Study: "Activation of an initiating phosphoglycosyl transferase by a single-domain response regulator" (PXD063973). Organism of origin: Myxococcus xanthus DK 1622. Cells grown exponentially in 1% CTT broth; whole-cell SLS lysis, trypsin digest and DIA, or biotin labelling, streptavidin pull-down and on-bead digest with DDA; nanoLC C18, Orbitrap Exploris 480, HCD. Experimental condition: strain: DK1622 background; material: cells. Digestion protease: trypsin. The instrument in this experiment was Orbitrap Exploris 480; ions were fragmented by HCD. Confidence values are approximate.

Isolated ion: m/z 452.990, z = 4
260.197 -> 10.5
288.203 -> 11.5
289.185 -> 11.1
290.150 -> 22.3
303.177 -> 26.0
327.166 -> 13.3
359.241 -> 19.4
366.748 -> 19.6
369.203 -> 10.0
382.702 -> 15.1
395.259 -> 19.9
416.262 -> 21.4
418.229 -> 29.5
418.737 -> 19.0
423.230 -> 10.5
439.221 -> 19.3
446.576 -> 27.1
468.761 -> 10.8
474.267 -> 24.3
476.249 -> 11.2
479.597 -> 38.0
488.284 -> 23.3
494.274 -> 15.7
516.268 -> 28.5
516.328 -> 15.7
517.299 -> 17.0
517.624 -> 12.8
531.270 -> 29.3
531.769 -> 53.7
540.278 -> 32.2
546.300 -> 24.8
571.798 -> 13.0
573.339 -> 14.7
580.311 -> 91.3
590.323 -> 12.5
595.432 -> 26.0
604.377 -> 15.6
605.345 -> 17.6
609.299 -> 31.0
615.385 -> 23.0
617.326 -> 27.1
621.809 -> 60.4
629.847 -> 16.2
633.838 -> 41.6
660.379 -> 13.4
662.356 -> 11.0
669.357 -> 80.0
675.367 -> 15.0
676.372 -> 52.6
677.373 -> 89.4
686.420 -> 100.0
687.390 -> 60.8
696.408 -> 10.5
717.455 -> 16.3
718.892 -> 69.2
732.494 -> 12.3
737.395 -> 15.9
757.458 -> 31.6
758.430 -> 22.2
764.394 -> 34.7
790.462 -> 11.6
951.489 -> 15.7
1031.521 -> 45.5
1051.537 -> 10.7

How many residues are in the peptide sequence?
Length: 16 residues.

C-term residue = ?
Lysine (K)

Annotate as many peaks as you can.
260.197: y2+ +IK | 468.761: y7++ | 1051.537: y8+ +D | 590.323: y9++ +K | 633.838: y10++ +S | 669.357: y11++ +A | 446.576: y11+++ | 718.892: y12++ +V | 479.597: y12+++ | 546.300: y14+++ +SL

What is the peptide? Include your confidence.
{"GDSLVASKDYERDIIK": "confident, 99%"}